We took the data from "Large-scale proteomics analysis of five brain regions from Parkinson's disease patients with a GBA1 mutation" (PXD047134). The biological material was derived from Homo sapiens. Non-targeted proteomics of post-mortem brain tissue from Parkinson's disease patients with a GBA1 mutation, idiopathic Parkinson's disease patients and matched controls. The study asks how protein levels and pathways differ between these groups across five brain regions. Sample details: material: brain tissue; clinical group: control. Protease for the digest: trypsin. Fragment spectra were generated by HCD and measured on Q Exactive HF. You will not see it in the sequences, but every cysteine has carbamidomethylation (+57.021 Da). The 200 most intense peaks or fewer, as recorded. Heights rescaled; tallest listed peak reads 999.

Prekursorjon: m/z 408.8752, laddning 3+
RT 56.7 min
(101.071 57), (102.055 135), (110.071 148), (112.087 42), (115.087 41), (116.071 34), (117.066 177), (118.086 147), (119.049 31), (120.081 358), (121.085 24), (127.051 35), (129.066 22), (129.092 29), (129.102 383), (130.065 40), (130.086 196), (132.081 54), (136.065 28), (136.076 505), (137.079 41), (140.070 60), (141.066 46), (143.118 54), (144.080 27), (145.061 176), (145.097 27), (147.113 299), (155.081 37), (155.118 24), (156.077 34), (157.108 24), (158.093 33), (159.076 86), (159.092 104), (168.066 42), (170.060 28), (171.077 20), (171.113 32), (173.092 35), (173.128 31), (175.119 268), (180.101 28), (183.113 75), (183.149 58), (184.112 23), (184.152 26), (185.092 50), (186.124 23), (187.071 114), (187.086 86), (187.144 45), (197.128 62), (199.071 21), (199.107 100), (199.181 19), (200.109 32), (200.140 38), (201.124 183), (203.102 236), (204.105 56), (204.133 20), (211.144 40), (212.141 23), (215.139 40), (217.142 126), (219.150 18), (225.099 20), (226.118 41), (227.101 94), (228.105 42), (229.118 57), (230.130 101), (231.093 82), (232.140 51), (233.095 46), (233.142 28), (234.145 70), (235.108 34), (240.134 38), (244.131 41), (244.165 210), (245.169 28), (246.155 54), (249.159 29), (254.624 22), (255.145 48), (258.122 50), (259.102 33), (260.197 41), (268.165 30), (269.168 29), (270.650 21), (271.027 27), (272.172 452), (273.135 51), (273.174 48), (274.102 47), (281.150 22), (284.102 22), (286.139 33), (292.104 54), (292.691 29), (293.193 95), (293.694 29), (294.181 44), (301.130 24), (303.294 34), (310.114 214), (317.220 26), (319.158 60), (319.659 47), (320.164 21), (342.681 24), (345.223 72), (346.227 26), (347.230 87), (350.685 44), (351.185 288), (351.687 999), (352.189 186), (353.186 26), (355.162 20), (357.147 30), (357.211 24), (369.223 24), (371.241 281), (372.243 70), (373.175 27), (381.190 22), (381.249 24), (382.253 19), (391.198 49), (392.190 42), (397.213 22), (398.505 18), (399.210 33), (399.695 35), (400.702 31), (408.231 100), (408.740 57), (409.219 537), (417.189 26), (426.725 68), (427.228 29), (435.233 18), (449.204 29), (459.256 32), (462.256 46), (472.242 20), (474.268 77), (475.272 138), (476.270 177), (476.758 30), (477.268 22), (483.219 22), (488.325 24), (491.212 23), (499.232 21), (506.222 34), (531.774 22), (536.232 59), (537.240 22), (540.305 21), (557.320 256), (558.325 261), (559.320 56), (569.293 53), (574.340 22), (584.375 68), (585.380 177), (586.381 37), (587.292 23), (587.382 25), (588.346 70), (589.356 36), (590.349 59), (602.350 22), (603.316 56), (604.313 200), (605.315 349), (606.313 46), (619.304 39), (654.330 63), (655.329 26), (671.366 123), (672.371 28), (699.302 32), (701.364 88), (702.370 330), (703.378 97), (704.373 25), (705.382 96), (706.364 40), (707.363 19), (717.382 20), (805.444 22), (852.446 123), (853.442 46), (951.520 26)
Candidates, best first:
* SGEVFDKDLSK, 99%
Mods: none; Chemical formula: C53H85N13O20; Precursor mass error: +0.3 ppm; Bond coverage: 10 of 10; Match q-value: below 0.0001; Source protein: Disheveled-associated activator of morphogenesis 1 (DAAM1, Q9Y4D1); Organism: Homo sapiens; Observed mass: 1223.604 Da; Order not fixed by the main ion series: none
Peak identities:
102.055,imm. E
117.066,a2
120.081,imm. F
121.085,imm. F isotope
127.051,b2-H2O
129.102,y1-H2O
130.086,y1-NH3
145.061,b2
147.113,y1
234.145,y2
274.102,b3
347.230,y3
355.162,b4-H2O
373.175,b4
426.725,y7^2
427.228,y7^2 isotope
462.256,y4
531.774,y9-H2O^2
569.293,y10^2
590.349,y5
705.382,y6
852.446,y7
853.442,y7 isotope
951.520,y8